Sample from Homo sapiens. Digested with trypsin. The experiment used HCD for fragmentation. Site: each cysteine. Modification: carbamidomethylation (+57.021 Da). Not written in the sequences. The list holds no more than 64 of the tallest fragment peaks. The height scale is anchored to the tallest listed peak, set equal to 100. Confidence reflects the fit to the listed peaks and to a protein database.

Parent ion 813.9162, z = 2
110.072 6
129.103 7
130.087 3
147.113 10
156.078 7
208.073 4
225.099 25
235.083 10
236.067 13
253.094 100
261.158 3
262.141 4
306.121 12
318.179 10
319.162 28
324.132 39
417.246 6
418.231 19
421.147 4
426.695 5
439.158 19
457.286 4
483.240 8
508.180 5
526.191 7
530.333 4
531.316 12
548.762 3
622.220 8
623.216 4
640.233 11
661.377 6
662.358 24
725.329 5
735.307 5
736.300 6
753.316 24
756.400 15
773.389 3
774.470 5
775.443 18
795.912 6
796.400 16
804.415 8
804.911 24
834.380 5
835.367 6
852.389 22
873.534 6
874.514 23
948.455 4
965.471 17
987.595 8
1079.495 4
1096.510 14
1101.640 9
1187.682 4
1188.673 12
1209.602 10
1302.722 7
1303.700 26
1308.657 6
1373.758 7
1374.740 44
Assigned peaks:
y(1)	147.113
y(2)	262.141
y(3)	319.162
y(4)	418.231
y(5)	531.316
y(6)	662.358
y(7)	775.443
y(8)	874.514
y(9)	987.595
y(10)	1101.640
y(11)	1188.673
y(12)	1303.700
y(13)	1374.740
y(14)^2	756.400
b(2)	253.094
b(3)	324.132
b(4)	439.158
b(5)	526.191
b(6)	640.233
b(7)	753.316
b(8)	852.389
b(8)^2	426.695
b(9)	965.471
b(9)^2	483.240
b(10)	1096.510
b(10)^2	548.762
b(11)	1209.602
b(12)	1308.657
y(1)-H2O	129.103
y(1)-NH3	130.087
b(2)-H2O	235.083
b(3)-H2O	306.121
b(4)-H2O	421.147
b(5)-H2O	508.180
b(6)-H2O	622.220
b(7)-H2O	735.307
b(7)-NH3	736.300
b(8)-H2O	834.380
b(8)-NH3	835.367
b(9)-NH3	948.455
b(10)-NH3	1079.495
a(2)	225.099
a(7)	725.329
precursor-H2O^2	804.911
internal-IVIM	457.286
imm H	110.072
Likeliest peptide: DHADSNIVIMLVGN[+0.9840]K (99%)
Formula: C69H115N19O24S; Error: +5.9 ppm; Cleavages seen: 14 of 14; Measured neutral mass: 1625.818 Da; Order taken from the database: none